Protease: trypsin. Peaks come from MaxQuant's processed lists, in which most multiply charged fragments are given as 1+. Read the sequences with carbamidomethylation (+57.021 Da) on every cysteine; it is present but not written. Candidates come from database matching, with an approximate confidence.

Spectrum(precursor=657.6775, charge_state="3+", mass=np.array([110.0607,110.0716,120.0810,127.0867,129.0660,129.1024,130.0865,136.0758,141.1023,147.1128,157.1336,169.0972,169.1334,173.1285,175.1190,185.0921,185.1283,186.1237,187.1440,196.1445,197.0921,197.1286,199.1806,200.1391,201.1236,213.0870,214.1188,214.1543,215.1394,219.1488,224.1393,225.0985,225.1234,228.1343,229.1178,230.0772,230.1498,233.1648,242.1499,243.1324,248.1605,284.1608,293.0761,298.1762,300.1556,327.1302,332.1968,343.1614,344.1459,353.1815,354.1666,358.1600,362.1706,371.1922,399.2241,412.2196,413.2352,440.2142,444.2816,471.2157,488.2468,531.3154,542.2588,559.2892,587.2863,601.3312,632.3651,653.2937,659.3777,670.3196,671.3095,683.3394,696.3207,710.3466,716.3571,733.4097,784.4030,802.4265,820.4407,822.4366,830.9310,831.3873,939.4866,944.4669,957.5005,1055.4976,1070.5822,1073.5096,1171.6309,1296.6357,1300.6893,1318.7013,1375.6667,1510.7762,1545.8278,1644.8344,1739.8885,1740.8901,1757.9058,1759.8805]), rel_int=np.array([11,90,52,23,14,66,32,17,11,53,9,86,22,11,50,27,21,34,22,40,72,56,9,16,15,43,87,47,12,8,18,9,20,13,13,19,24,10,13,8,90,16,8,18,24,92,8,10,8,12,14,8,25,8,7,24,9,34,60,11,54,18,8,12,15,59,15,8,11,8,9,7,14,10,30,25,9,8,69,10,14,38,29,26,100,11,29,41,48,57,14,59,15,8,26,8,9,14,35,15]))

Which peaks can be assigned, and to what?
  147.1128 y1
  248.1605 y2
  444.2816 y4
  531.3154 y5
  632.3651 y6
  733.4097 y7
  820.4407 y8
  957.5005 y9
  1070.5822 y10
  1171.6309 y11
  1318.7013 y12
  1545.8278 y14
  830.9310 y15^2+
  1757.9058 y16
  214.1188 b2
  129.1024 y1-H2O
  130.0865 y1-NH3
  230.1498 y2-H2O
  802.4265 y8-H2O
  939.4866 y9-H2O
  1300.6893 y12-H2O
  1739.8885 y16-H2O
  1740.8901 y16-NH3
  197.0921 b2-NH3
  186.1237 a2
  169.1334 internal PV-CO
  173.1285 internal VT-CO
  185.0921 internal SP
  187.1440 internal TL-CO
  197.1286 internal PV
  200.1391 internal NL-CO
  201.1236 internal VT
  213.0870 internal PD
  215.1394 internal TL
  225.0985 internal HS
  228.1343 internal NL
  230.0772 internal DN
  284.1608 internal SPV
  298.1762 internal PVT
  327.1302 internal NPD
  343.1614 internal DNL
  440.2142 internal PDNL
  587.2863 internal PDNLF
  110.0716 immonium H
  120.0810 immonium F

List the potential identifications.
VNPDNLFTLHSTTSPVTK [0.99]

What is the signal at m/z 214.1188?
The ion at m/z 214.1188 is b2, corresponding to the first 2 residues (VN), charge 1+.

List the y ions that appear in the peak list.
y1, y2, y4, y5, y6, y7, y8, y9, y10, y11, y12, y14, y15 and y16.